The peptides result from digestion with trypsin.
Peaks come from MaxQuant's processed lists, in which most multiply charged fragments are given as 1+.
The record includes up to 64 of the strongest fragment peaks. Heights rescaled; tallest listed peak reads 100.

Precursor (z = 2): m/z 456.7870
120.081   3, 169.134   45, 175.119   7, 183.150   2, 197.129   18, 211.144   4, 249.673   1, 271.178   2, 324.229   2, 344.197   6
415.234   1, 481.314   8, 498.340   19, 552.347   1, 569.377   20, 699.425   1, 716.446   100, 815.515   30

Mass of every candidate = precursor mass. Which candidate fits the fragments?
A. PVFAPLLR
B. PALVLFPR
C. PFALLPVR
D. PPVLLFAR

A (PVFAPLLR). Matched b and y ions stand at 9 for A, 2 for B, 2 for C and 2 for D.

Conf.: 99%
Annotation: 716.45 (y(6)+); 169.13 (a(2)+); 815.52 (y(7)+); 569.38 (y(5)+); 498.34 (y(4)+); 197.13 (b(2)+); 481.31 (y(4)-NH3+); 175.12 (y(1)+); 344.20 (b(3)+); 211.14 (int(PL)); 120.08 (Imm-F); 324.23 (int(PLL)); 183.15 (int(PL-CO)); 271.18 (y(2)-NH3+); 249.67 (y(4)++); 415.23 (b(4)+); 699.43 (y(6)-NH3+); 552.35 (y(5)-NH3+)